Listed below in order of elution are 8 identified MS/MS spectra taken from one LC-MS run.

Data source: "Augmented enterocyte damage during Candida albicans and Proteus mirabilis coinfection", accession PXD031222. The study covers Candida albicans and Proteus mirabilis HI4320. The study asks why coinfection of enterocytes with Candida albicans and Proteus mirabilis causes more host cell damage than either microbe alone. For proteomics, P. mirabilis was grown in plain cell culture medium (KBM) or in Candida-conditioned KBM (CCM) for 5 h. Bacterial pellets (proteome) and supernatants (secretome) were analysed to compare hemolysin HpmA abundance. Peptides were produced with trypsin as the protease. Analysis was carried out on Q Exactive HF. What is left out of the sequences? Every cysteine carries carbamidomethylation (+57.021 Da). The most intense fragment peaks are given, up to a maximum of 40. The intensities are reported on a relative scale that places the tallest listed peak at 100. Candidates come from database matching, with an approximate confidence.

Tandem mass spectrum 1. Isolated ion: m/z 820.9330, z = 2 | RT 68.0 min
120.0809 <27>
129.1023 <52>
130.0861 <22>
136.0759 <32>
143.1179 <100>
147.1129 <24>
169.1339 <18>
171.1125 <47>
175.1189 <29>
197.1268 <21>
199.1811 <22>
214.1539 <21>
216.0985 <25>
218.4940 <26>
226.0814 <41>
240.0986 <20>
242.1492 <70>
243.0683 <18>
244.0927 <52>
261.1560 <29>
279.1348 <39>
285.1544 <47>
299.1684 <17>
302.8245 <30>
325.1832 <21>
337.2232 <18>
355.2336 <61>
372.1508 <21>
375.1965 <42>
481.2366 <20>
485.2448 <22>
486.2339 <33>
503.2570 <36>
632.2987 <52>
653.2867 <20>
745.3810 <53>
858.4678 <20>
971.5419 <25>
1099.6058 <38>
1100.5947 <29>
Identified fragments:
mz,ion
147.1129,y1 +K
261.1560,y2 +N
375.1965,y3 +N
503.2570,y4 +Q
632.2987,y5 +E
745.3810,y6 +L
858.4678,y7 +L
971.5419,y8 +L
1099.6058,y10 +GA
171.1125,b2 +GI
285.1544,b3 +N
129.1023,y1-H2O
130.0861,y1-NH3
485.2448,y4-H2O
486.2339,y4-NH3
653.2867,b7-NH3
143.1179,a2
216.0985,internal-NE-CO
226.0814,internal-NE-H2O
242.1492,internal-GAL
244.0927,internal-NE
355.2336,internal-GALL
372.1508,internal-NEQ
Top candidate: GINEQGALLLEQNNK
Est. probability: 99%
Could also be: none

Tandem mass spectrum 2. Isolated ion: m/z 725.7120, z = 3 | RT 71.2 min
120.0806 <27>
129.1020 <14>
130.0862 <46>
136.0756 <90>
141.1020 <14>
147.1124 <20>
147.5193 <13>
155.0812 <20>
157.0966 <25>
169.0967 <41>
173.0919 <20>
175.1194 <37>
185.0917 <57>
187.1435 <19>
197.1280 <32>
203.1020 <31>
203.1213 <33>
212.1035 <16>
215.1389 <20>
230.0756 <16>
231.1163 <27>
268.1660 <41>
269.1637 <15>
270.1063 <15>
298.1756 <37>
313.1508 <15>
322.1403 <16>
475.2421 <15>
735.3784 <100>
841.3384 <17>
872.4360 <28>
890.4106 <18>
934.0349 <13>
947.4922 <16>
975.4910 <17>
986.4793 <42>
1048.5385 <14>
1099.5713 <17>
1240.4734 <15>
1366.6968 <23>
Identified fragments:
mz,ion
175.1194,y1 +R
735.3784,y6
872.4360,y7 +H
986.4793,y8 +N
1099.5713,y9 +I
203.1020,b2 +TT
185.0917,b2-H2O
298.1756,b3-H2O
141.1020,internal-PA-CO
155.0812,internal-TA-H2O
169.0967,internal-PA
173.0919,internal-TA
187.1435,internal-TL-CO
197.1280,internal-TL-H2O
215.1389,internal-TL
268.1660,internal-PAV
322.1403,internal-TGY
136.0756,imm Y
Top candidate: TTLTATGYPAVINHPTAYQR
Est. probability: 90%
Could also be: none

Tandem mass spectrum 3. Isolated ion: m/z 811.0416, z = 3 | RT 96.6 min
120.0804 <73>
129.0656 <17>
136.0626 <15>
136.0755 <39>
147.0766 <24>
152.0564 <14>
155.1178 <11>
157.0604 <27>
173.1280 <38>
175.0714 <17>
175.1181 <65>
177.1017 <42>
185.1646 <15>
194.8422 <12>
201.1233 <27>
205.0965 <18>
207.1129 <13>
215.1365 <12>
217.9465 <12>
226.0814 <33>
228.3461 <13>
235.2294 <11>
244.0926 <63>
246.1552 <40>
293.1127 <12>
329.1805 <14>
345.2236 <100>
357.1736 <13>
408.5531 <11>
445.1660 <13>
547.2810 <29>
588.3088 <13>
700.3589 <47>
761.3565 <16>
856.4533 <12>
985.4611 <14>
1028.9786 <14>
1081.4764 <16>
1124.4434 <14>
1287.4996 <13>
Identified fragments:
mz,ion
175.1181,y1 +R
345.2236,y3 +LG
547.2810,y5 +SD
1081.4764,y9
985.4611,y16(2+)
1028.9786,y17(2+) +S
175.0714,b2 +SS
157.0604,b2-H2O
244.0926,b3-H2O
357.1736,b4-H2O
147.0766,a2
173.1280,internal-SL-CO
201.1233,internal-SL
293.1127,internal-YE
120.0804,imm F
136.0755,imm Y
Top candidate: SSSLSFNLENDRNQYESDLGR
Est. probability: 90%
Could also be: none

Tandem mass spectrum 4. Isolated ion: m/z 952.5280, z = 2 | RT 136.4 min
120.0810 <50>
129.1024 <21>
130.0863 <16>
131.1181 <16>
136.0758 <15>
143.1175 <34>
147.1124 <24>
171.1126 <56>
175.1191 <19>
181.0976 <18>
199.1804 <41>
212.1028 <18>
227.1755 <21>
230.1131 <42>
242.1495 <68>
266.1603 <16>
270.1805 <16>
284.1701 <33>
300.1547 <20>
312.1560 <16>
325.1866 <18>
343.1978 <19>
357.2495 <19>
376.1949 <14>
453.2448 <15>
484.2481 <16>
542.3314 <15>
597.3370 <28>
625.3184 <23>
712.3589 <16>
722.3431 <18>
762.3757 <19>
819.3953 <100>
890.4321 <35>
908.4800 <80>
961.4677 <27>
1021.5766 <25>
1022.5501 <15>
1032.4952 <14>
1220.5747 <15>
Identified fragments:
mz,ion
147.1124,y1 +K
284.1701,y2 +H
484.2481,y4 +AE
597.3370,y5 +L
712.3589,y6 +D
908.4800,y8 +PV
1021.5766,y9 +I
242.1495,b2 +IQ
343.1978,b3 +T
129.1024,y1-H2O
130.0863,y1-NH3
266.1603,y2-H2O
325.1866,b3-H2O
453.2448,b4-H2O
300.1547,internal-IDA
312.1560,internal-PVD
625.3184,internal-PVDLAE
Top candidate: IQTQIDAIIPVDLAEHK
Est. probability: 99%
Could also be: none

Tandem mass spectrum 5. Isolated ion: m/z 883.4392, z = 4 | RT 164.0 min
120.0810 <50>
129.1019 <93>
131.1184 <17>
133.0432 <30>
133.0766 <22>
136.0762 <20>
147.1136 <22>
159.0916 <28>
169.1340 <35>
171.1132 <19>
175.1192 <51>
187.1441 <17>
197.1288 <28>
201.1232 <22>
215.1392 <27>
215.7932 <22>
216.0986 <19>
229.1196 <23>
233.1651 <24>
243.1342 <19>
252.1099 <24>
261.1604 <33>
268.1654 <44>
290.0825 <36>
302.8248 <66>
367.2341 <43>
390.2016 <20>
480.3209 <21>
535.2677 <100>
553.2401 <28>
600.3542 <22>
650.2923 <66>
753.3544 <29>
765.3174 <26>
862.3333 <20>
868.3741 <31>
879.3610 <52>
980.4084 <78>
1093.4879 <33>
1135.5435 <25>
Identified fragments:
mz,ion
175.1192,y1 +R
535.2677,y5
650.2923,y6 +D
765.3174,y7 +D
879.3610,y8 +N
980.4084,y9 +T
1093.4879,y10 +L
252.1099,b3 +GGH
553.2401,b6 +TEA
753.3544,b8 +SI
868.3741,b9 +D
862.3333,y8-NH3
1135.5435,b12-H2O
169.1340,internal-PV-CO
171.1132,internal-VA
187.1441,internal-TL-CO
197.1288,internal-PV
201.1232,internal-SI
215.1392,internal-TL
216.0986,internal-TN
229.1196,internal-ID
243.1342,internal-EL
268.1654,internal-PVA
290.0825,internal-CE
367.2341,internal-PVAV
480.3209,internal-PVAVL
120.0810,imm F
133.0432,imm C(cam)
Top candidate: GGHTEASIDLATLAGFKPVAVLCELTNDDGTMAR
Est. probability: 90%
Could also be: none

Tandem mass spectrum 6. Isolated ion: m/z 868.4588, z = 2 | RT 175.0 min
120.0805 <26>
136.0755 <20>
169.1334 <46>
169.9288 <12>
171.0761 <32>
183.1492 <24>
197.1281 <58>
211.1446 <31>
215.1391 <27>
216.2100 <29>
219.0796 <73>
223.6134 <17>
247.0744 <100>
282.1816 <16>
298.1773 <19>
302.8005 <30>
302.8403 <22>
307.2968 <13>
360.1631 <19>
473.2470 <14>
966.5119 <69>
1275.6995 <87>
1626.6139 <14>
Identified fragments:
mz,ion
966.5119,y8
1275.6995,y11 +PVL
247.0744,b2 +DM
360.1631,b3 +L
219.0796,a2
169.1334,internal-PV-CO
183.1492,internal-LP-CO
197.1281,internal-PV
211.1446,internal-LP
215.1391,internal-LT
298.1773,internal-TPV
136.0755,imm Y
Top candidate: DMLTPVLPLISYMSR
Est. probability: 90%
Could also be: none

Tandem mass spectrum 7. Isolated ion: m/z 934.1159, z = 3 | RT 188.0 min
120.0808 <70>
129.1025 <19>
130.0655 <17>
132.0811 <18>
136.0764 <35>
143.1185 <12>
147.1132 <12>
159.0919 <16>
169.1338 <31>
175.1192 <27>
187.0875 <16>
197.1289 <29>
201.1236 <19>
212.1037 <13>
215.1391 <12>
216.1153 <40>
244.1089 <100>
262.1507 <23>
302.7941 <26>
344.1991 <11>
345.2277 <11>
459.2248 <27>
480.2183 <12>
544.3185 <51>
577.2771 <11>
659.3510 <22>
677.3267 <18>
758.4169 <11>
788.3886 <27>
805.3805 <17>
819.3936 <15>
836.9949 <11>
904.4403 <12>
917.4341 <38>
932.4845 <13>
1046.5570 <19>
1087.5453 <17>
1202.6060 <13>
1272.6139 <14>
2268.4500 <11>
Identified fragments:
mz,ion
175.1192,y1 +R
345.2277,y3 +GL
544.3185,y5 +AQ
659.3510,y6 +D
788.3886,y7 +E
917.4341,y8 +E
459.2248,y8(2+)
1087.5453,y10 +GL
1272.6139,y12 +AN
244.1089,b2 +GW
216.1153,a2
169.1338,internal-PV-CO
197.1289,internal-PV
344.1991,internal-PVF
677.3267,internal-PVFDFA
120.0808,imm F
136.0764,imm Y
159.0919,imm W
Top candidate: GWLPVFDFAYQGFANGLEEDAQGLR
Est. probability: 90%
Could also be: none

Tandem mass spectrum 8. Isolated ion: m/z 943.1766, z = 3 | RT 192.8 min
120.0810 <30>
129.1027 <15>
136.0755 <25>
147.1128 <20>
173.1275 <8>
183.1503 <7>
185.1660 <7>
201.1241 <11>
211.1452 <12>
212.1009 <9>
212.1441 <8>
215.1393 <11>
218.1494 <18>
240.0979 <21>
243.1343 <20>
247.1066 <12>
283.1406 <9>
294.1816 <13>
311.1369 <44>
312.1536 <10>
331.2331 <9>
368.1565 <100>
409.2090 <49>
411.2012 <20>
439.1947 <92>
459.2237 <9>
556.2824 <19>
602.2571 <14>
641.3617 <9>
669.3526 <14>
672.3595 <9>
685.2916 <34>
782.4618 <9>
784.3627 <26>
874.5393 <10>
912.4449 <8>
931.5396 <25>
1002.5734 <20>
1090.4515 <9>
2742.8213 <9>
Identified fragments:
mz,ion
147.1128,y1 +K
218.1494,y2 +A
331.2331,y3 +I
874.5393,y8
931.5396,y9 +G
1002.5734,y10 +A
240.0979,b2 +[-17.0265]-QQ
311.1369,b3 +A
368.1565,b4 +G
439.1947,b5 +A
602.2571,b6 +Y
129.1027,y1-H2O
201.1241,y2-NH3
685.2916,b7-H2O
784.3627,b8-H2O
212.1009,a2
283.1406,a3
411.2012,a5
183.1503,internal-IP-CO
211.1452,internal-IP
215.1393,internal-LT
243.1343,internal-IE
294.1816,internal-PPV
312.1536,internal-PVD
409.2090,internal-PPVD
459.2237,internal-PVDF
120.0810,imm F
136.0755,imm Y
Top candidate: [-17.0265]-QQAGAYTVIEIPPVDFLAGDLTTLIAK
Est. probability: 90%
Could also be: none